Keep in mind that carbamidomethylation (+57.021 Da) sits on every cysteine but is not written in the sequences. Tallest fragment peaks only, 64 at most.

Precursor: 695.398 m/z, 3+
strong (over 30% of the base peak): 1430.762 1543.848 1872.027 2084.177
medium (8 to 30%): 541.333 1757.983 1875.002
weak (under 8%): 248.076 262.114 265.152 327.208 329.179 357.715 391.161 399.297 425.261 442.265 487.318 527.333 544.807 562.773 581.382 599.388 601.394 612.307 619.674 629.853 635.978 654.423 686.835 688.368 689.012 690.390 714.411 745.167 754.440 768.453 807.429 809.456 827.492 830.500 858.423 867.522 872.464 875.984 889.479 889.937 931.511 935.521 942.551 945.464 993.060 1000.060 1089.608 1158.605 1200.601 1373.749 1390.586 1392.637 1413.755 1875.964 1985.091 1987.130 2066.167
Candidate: VLNK(hib)LGGVEFNIDLPNKK, probability 90%
Modifications: hydroxyisobutyrylation on K4; Molecular formula: C95H158N24O28; Monoisotopic mass: 2083.1677 Da; Share of listed intensity explained: 72%; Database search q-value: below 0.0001; Species: Mus musculus; Measured neutral mass: 2083.172 Da; Residues whose order the peaks leave open: F10-N11, L14-K18
Explained peaks: 327.208: b3, 357.715: y6++, 391.161: int. EFN, 425.261: b8-H2O++, 442.265: int. LNK(hib), 541.333: b4, 544.807: y9++, 599.388: y5, 654.423: b5, 714.411: y6, 768.453: b7, 827.492: y7, 867.522: b8, 993.060: y17++, 1373.749: y12, 1413.755: y13-NH3, 1430.762: y13, 1543.848: y14, 1757.983: y15, 1872.027: y16, 1985.091: y17, 2084.177: precursor

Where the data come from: The origin of the sample is Mus musculus. The proteins underwent trypsin digestion. Acquisition was done on timsTOF Pro. Peaks come from MaxQuant's processed lists, in which most multiply charged fragments are given as 1+.